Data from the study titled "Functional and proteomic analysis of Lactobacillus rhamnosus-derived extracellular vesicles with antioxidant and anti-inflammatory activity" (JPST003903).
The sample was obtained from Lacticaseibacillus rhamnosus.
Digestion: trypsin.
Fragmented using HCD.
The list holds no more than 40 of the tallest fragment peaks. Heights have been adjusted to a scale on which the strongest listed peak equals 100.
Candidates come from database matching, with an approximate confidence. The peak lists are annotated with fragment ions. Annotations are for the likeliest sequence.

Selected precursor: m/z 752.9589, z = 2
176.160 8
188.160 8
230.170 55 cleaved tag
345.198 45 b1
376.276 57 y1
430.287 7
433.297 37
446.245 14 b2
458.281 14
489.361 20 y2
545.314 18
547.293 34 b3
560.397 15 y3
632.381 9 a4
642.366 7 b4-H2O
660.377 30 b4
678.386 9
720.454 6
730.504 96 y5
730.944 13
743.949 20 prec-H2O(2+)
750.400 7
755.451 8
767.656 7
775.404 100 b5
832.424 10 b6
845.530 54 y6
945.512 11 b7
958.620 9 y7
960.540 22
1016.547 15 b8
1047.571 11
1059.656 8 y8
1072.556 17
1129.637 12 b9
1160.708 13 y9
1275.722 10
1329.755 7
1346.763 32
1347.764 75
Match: (tmt)-DTTIN(deam)GLAIK(tmt)
ID confidence: 99%
Modified residues: a TMT 6/10/11-plex tag on the N-terminus, deamidation on N5 and a TMT 6/10/11-plex tag on K10
Molecular formula: C61[13C]8H119N13[15N]2O21
Share of listed intensity explained: 67%
Backbone bonds with an ion: 9 of 9